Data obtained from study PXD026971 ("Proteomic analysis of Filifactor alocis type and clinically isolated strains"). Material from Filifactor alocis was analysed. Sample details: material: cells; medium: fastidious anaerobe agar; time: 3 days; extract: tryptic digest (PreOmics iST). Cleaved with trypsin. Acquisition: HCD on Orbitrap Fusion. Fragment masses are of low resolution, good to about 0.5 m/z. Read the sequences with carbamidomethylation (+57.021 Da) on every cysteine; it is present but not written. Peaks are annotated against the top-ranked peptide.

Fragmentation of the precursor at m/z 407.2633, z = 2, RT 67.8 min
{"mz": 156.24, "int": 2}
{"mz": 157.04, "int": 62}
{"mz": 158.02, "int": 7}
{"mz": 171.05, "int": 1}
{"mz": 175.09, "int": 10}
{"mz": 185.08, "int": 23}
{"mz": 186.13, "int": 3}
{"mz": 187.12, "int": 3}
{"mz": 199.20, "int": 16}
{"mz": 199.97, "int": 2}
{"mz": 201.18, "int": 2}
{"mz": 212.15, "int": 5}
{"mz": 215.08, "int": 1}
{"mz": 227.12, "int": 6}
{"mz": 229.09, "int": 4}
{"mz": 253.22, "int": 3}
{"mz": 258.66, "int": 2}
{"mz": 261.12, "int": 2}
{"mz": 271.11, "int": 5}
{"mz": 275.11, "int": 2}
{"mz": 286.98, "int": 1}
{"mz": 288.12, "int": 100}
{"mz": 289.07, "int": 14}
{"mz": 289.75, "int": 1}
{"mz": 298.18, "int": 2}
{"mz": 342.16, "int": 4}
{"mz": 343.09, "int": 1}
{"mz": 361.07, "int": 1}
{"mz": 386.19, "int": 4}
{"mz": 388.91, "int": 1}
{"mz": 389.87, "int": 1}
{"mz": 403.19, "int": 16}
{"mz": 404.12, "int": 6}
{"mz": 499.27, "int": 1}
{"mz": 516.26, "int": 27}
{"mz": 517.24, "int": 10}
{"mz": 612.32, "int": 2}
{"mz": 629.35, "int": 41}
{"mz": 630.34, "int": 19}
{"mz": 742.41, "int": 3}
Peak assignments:
y2	288.12
a2 or y1-H2O	157.04
y5	629.35
y4	516.26
b2	185.08
y5 iso1	630.34
y3	403.19
y1	175.09
y4 iso1	517.24
y3 iso1	404.12
y2-NH3	271.11
y3-NH3	386.19
y6	742.41
b3	298.18
Assignment: ALIIDLR
Certainty: almost certain
Other contenders: none close
Mods: none
Chemical formula: C37H68N10O10
Calculated mass: 812.5120 Da
Error: +0.1 ppm
Intensity explained: 79%
Bond coverage: 6 of 6
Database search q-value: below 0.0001
Source protein: Peptidase, S41 family (HMPREF0389_00522, D6GSG4)
Protein's organism: Filifactor alocis
Neutral mass: 812.512 Da